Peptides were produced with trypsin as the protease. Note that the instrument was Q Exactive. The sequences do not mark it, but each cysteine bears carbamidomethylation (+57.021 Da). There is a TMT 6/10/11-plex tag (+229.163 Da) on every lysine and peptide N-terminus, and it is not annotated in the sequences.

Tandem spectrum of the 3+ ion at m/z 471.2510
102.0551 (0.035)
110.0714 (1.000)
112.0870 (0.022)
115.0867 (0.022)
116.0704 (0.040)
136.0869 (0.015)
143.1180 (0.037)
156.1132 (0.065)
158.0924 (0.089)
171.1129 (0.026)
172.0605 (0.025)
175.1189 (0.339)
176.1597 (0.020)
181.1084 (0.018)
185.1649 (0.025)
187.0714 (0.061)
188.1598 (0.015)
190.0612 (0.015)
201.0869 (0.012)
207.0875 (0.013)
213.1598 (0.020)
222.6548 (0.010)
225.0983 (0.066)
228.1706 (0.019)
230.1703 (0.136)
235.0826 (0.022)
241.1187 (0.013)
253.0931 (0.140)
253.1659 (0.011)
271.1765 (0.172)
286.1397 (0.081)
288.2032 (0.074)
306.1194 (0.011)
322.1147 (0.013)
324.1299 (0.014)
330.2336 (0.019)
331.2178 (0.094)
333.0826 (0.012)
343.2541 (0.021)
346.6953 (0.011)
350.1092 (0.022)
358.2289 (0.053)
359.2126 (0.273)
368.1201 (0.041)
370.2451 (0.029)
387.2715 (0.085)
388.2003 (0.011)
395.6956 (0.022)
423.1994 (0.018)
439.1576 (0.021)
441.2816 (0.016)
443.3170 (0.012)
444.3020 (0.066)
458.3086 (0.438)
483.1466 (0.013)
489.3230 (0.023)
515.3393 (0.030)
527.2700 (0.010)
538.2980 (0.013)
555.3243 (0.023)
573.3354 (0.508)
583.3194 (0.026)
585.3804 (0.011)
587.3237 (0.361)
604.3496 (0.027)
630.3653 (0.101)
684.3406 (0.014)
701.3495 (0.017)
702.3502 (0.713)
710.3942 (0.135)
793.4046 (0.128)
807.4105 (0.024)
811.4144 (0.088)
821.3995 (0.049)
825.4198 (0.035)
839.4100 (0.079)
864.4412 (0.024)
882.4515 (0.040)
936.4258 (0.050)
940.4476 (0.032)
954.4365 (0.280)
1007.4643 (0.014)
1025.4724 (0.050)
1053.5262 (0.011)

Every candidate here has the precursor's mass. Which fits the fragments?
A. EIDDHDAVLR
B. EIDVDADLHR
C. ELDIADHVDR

A, which is EIDDHDAVLR. Count of matched b and y ions: 16 for A, 7 for B and 7 for C.

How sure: near certain, 99%
Labelled peaks: 102.06 [Imm-E] | 110.07 [Imm-H] | 112.09 [Imm-R-17] | 143.12 [int(AV-28)] | 158.09 [y1-17] | 171.11 [int(AV)] | 175.12 [y1] | 185.16 [int(VL-28)] | 187.07 [int(DA)] | 213.16 [int(VL)] | 225.10 [int(DH-28)] | 230.17 [cleaved tag] | 253.09 [int(DH)] | 271.18 [y2-17] | 286.14 [int(DAV)] | 288.20 [y2] | 324.13 [int(HDA)] | 331.22 [a1] | 346.70 [y6-18(2+)] | 359.21 [b1] | 368.12 [int(DDH)] | 370.25 [y3-17] | 387.27 [y3] | 423.20 [int(HDAV)] | 439.16 [int(DHDA)] | 441.28 [y4-17] | 444.30 [a2] | 458.31 [y4] | 483.15 [int(DDHD)] | 527.27 [y9(2+)] | 555.32 [y5-18] | 573.34 [y5] | 587.32 [b3] | 684.34 [b4-18] | 702.35 [b4] | 710.39 [y6] | 807.41 [y7-18] | 811.41 [a5] | 821.40 [b5-18] | 825.42 [y7] | 839.41 [b5] | 936.43 [b6-18] | 940.45 [y8] | 954.44 [b6] | 1007.46 [b7-18] | 1025.47 [b7] | 1053.53 [y9]